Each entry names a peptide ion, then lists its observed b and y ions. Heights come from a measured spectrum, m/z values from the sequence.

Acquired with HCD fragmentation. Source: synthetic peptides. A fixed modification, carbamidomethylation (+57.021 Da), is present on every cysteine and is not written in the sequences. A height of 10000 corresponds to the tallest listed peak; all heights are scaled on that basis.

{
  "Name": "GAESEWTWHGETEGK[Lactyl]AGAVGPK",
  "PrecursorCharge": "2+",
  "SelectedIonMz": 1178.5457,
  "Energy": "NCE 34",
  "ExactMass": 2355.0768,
  "peaks": [[129.066, 795, "b2"], [147.113, 911, "y1"], [244.166, 4807, "y2"], [301.187, 10000, "y3"], [400.255, 2705, "y4"], [471.293, 1296, "y5"], [474.183, 1135, "b5"], [528.314, 3005, "y6"], [599.351, 2228, "y7"], [705.355, 2184, "y14++"], [856.489, 2124, "y9"], [1086.579, 2015, "y11"], [1141.470, 886, "b10"], [1272.643, 5254, "y13"], [1409.702, 4509, "y14"], [1595.781, 1520, "y15"], [1956.836, 1066, "b18"]]
}

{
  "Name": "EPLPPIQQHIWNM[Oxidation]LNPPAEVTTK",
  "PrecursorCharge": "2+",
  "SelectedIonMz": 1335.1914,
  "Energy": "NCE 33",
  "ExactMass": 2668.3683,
  "peaks": [[147.113, 266, "y1"], [227.103, 604, "b2"], [248.160, 440, "y2"], [349.208, 1001, "y3"], [437.239, 466, "b4"], [448.277, 945, "y4"], [745.409, 1561, "y7"], [842.462, 10000, "y8"], [956.505, 967, "y9"], [1040.552, 307, "b9"], [1069.589, 309, "y10"], [1153.636, 818, "b10"], [1165.602, 820, "y20++"], [1339.716, 424, "b11"], [1453.759, 399, "b12"]]
}

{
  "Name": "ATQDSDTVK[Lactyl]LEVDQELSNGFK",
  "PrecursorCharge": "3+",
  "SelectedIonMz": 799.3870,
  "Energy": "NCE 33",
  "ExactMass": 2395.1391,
  "peaks": [[147.113, 2510, "y1"], [173.092, 1475, "b2"], [294.181, 1083, "y2"], [301.151, 505, "b3"], [351.203, 2537, "y3"], [416.178, 1220, "b4"], [465.246, 2874, "y4"], [503.210, 430, "b5"], [509.738, 1459, "b9++"], [552.278, 6880, "y5"], [618.237, 527, "b6"], [665.362, 4707, "y6"], [719.284, 1752, "b7"], [794.404, 4004, "y7"], [818.353, 3430, "b8"], [922.463, 3450, "y8"], [1018.469, 2445, "b9"], [1037.490, 10000, "y9"], [1131.553, 1065, "b10"], [1136.558, 6494, "y10"], [1265.601, 5000, "y11"], [1378.685, 3057, "y12"], [1578.801, 482, "y13"]]
}

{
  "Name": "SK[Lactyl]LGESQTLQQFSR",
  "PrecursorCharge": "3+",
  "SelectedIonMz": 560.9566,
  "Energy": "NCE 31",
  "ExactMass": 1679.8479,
  "peaks": [[175.119, 10000, "y1"], [201.123, 1586, "b3++"], [269.143, 169, "y4++"], [288.155, 5176, "b2"], [401.239, 3542, "b3"], [409.219, 2644, "y3"], [440.238, 892, "y7++"], [458.261, 1115, "b4"], [504.267, 2499, "y8++"], [537.278, 3684, "y4"], [587.304, 3167, "b5"], [612.304, 230, "y10++"], [665.337, 7251, "y5"], [674.336, 632, "b6"], [778.421, 2588, "y6"], [879.468, 2922, "y7"], [903.442, 681, "b8"], [1007.527, 131, "y8"]]
}

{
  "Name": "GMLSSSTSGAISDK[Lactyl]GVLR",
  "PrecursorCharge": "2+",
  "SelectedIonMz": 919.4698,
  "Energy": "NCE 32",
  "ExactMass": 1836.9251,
  "peaks": [[175.119, 10000, "y1"], [189.069, 4868, "b2"], [288.203, 4922, "y2"], [302.153, 7095, "b3"], [389.185, 2299, "b4"], [444.293, 2258, "y4"], [476.217, 353, "b5"], [638.349, 5073, "y12++"], [644.409, 2130, "y5"], [751.329, 2441, "b8"], [759.436, 4810, "y6"], [808.351, 1566, "b9"], [846.468, 8442, "y7"], [879.388, 1143, "b10"], [959.552, 7734, "y8"], [992.472, 1915, "b11"], [1030.589, 2700, "y9"], [1087.611, 3879, "y10"], [1174.643, 6938, "y11"], [1275.690, 514, "y12"], [1362.722, 1508, "y13"], [1449.754, 4912, "y14"]]
}

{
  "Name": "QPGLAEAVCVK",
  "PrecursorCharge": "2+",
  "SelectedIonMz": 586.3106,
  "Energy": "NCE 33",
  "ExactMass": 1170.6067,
  "peaks": [[147.113, 10000, "y1"], [226.119, 2010, "b2"], [283.140, 1105, "b3"], [396.224, 556, "b4"], [445.244, 447, "y8++"], [473.755, 376, "y9++"], [576.317, 403, "y5"], [705.360, 1061, "y6"], [776.397, 3735, "y7"], [889.481, 1827, "y8"], [926.440, 525, "b9"], [946.503, 5317, "y9"]]
}

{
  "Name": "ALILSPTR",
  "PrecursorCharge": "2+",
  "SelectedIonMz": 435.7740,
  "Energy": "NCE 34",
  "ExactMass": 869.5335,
  "peaks": [[175.119, 4995, "y1"], [185.128, 4080, "b2"], [298.213, 1256, "b3"], [373.219, 1595, "y3"], [460.251, 7393, "y4"], [573.336, 10000, "y5"], [686.420, 6987, "y6"]]
}

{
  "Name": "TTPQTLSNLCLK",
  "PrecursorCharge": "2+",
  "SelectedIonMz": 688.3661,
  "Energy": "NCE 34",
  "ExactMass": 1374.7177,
  "peaks": [[147.113, 2045, "y1"], [203.103, 1101, "b2"], [260.197, 1010, "y2"], [420.228, 2164, "y3"], [428.214, 131, "b4"], [533.312, 932, "y4"], [538.792, 279, "y9++"], [587.318, 5864, "y10++"], [642.346, 350, "b6"], [647.354, 1235, "y5"], [734.387, 4973, "y6"], [847.471, 3281, "y7"], [948.518, 10000, "y8"], [1076.577, 2397, "y9"], [1173.630, 3347, "y10"]]
}

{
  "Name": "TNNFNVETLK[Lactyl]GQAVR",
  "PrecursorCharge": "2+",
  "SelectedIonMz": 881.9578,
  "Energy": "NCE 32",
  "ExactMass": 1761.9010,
  "peaks": [[175.119, 2844, "y1"], [216.098, 6592, "b2"], [274.187, 1003, "y2"], [330.141, 3464, "b3"], [345.224, 1527, "y3"], [472.780, 23, "y8++"], [473.283, 861, "y4"], [477.209, 1118, "b4"], [530.305, 5957, "y5"], [537.301, 76, "y9++"], [591.252, 654, "b5"], [645.820, 37, "b11++"], [690.321, 1283, "b6"], [730.421, 3840, "y6"], [819.363, 18, "b7"], [831.434, 105, "y14++"], [843.505, 2035, "y7"], [920.411, 38, "b8"], [944.552, 5078, "y8"], [1033.495, 94, "b9"], [1073.595, 10000, "y9"], [1172.663, 2930, "y10"], [1233.611, 78, "b10"], [1286.706, 4731, "y11"], [1433.775, 1257, "y12"], [1489.728, 27, "b13"], [1547.818, 303, "y13"]]
}

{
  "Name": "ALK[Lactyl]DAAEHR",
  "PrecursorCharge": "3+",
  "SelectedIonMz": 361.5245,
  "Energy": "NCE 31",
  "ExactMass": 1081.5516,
  "peaks": [[156.593, 475, "y2++"], [175.119, 10000, "y1"], [185.128, 1371, "b2"], [256.632, 1103, "y4++"], [292.151, 1798, "y5++"], [312.178, 4912, "y2"], [349.664, 1953, "y6++"], [385.245, 1888, "b3"], [441.220, 3560, "y3"], [449.723, 8066, "y7++"], [500.271, 662, "b4"], [506.265, 2537, "y8++"], [512.258, 2499, "y4"], [583.295, 3584, "y5"], [642.346, 149, "b6"], [698.322, 4749, "y6"], [771.388, 115, "b7"], [898.438, 66, "y7"]]
}

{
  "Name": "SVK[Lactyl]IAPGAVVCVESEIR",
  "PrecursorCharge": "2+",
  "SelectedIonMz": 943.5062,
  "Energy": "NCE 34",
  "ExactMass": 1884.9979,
  "peaks": [[175.119, 2040, "y1"], [187.108, 643, "b2"], [288.203, 1290, "y2"], [387.224, 10000, "b3"], [417.246, 158, "y3"], [500.308, 1254, "b4"], [504.278, 923, "y4"], [571.345, 389, "b5"], [633.320, 404, "y5"], [732.389, 448, "y6"], [1218.615, 515, "y11"]]
}

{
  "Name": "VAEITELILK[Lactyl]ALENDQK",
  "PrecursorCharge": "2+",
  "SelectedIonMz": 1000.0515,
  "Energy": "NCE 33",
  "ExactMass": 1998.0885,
  "peaks": [[147.113, 3486, "y1"], [171.113, 8384, "b2"], [275.171, 3489, "y2"], [300.155, 10000, "b3"], [390.198, 1886, "y3"], [413.239, 2532, "b4"], [504.241, 5391, "y4"], [514.287, 1676, "b5"], [627.371, 1158, "b11++"], [633.284, 4707, "y5"], [643.330, 3435, "b6"], [746.368, 4995, "y6"], [756.414, 3958, "b7"], [817.405, 9243, "y7"], [869.498, 2072, "b8"], [1017.521, 7412, "y8"], [1130.605, 8262, "y9"], [1243.689, 3984, "y10"], [1356.773, 2617, "y11"], [1485.816, 1136, "y12"], [1586.864, 1951, "y13"]]
}

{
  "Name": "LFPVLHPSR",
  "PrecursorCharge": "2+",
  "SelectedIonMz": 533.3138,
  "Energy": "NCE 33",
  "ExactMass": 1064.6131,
  "peaks": [[175.119, 1830, "y1"], [248.635, 186, "y4++"], [261.160, 1173, "b2"], [305.177, 1525, "y5++"], [354.711, 476, "y6++"], [358.213, 249, "b3"], [359.204, 3716, "y3"], [403.238, 10000, "y7++"], [457.281, 126, "b4"], [476.772, 851, "y8++"], [496.263, 3650, "y4"], [609.347, 4780, "y5"], [708.415, 1821, "y6"], [805.468, 8491, "y7"]]
}